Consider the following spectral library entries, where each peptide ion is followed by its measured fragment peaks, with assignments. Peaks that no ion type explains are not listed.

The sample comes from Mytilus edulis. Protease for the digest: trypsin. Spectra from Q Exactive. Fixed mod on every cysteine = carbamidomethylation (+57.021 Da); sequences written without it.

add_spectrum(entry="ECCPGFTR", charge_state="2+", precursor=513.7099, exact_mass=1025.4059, msms=[(74.0603, 11, "immonium T"), (84.0445, 38, "immonium E-H2O"), (102.0548, 22, "a1"), (120.0804, 16, "immonium F"), (133.0426, 49, "immonium C(cam)"), (158.0915, 6, "y1-NH3"), (175.1184, 21, "y1"), (272.0693, 13, "b2-H2O"), (276.1647, 8, "y2"), (289.1576, 9, "y5^2"), (290.0786, 9, "b2"), (369.1717, 6, "y6^2"), (423.2334, 5, "y3"), (480.2559, 16, "y4"), (560.2788, 7, "y5-NH3"), (577.3071, 100, "y5"), (737.3351, 36, "y6")])
Chance of being right: 0.99

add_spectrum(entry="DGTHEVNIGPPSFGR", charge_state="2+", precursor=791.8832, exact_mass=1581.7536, msms=[(110.0713, 39, "immonium H"), (120.0806, 17, "immonium F"), (175.1183, 15, "y1"), (228.1338, 20, "int(NI)"), (249.0989, 6, "int(HE-H2O)"), (267.1081, 14, "int(HE)"), (365.2178, 12, "int(IGPP)"), (383.1658, 12, "a4"), (393.1498, 11, "b4-H2O"), (411.1615, 25, "b4"), (425.1750, 4, "int(GTHE)"), (512.2125, 13, "a5"), (522.1918, 6, "b5-H2O"), (540.2037, 50, "b5"), (563.2922, 12, "y5"), (639.2724, 29, "b6"), (655.3350, 14, "y12^2"), (660.3493, 43, "y6"), (700.3439, 6, "y7-NH3"), (717.3676, 100, "y7"), (753.3136, 19, "b7"), (783.3737, 11, "p-NH3^2"), (830.4543, 30, "y8"), (866.4008, 14, "b8"), (923.4167, 4, "b9"), (944.4953, 78, "y9"), (1043.5607, 72, "y10"), (1155.5759, 4, "y11-NH3"), (1172.6058, 65, "y11"), (1309.6564, 6, "y12")])
Chance of being right: 0.99